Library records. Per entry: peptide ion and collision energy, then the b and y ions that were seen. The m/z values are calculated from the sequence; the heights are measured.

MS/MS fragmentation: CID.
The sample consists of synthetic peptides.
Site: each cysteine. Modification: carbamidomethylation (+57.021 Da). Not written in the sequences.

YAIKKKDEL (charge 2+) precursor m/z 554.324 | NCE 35
> 235.108 / 33 "b2+"
> 261.145 / 3 "y2+"
> 302.694 / 7 "b5++"
> 348.192 / 10 "b3+"
> 366.742 / 3 "b6++"
> 376.171 / 6 "y3+"
> 380.732 / 14 "y6++"
> 424.255 / 25 "b7++"
> 437.274 / 64 "y7++"
> 472.792 / 47 "y8++"
> 476.287 / 11 "b4+"
> 488.777 / 100 "b8++"
> 504.266 / 30 "y4+"
> 604.382 / 15 "b5+"
> 632.361 / 55 "y5+"
> 732.477 / 15 "b6+"
> 760.456 / 72 "y6+"
> 847.504 / 26 "b7+"
> 873.540 / 43 "y7+"
> 944.578 / 6 "y8+"
> 976.546 / 3 "b8+"

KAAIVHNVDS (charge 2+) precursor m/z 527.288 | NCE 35
> 200.139 / 2 "b2+"
> 221.077 / 3 "y2+"
> 271.176 / 2 "b3+"
> 310.698 / 2 "b6++"
> 367.719 / 29 "b7++"
> 384.261 / 10 "b4+"
> 417.253 / 70 "b8++"
> 427.722 / 1 "y8++"
> 434.188 / 4 "y4+"
> 463.241 / 1 "y9++"
> 474.767 / 100 "b9++"
> 483.329 / 18 "b5+"
> 571.247 / 15 "y5+"
> 620.388 / 15 "b6+"
> 670.315 / 11 "y6+"
> 734.431 / 6 "b7+"
> 783.400 / 3 "y7+"
> 833.499 / 8 "b8+"
> 854.437 / 8 "y8+"
> 925.474 / 14 "y9+"

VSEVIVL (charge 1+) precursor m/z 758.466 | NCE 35
> 316.150 / 5 "b3+"
> 344.254 / 1 "y3+"
> 415.219 / 13 "b4+"
> 528.303 / 67 "b5+"
> 572.365 / 1 "y5+"
> 627.371 / 100 "b6+"
> 659.397 / 3 "y6+"

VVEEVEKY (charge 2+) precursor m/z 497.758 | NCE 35
> 182.081 / 20 "y1+"
> 199.144 / 29 "b2+"
> 310.176 / 13 "y2+"
> 328.187 / 6 "b3+"
> 398.690 / 4 "y6++"
> 407.221 / 10 "b7++"
> 439.219 / 14 "y3+"
> 448.224 / 2 "y7++"
> 457.229 / 8 "b4+"
> 538.287 / 13 "y4+"
> 556.298 / 11 "b5+"
> 667.330 / 19 "y5+"
> 685.340 / 19 "b6+"
> 796.372 / 100 "y6+"
> 813.435 / 38 "b7+"
> 895.441 / 5 "y7+"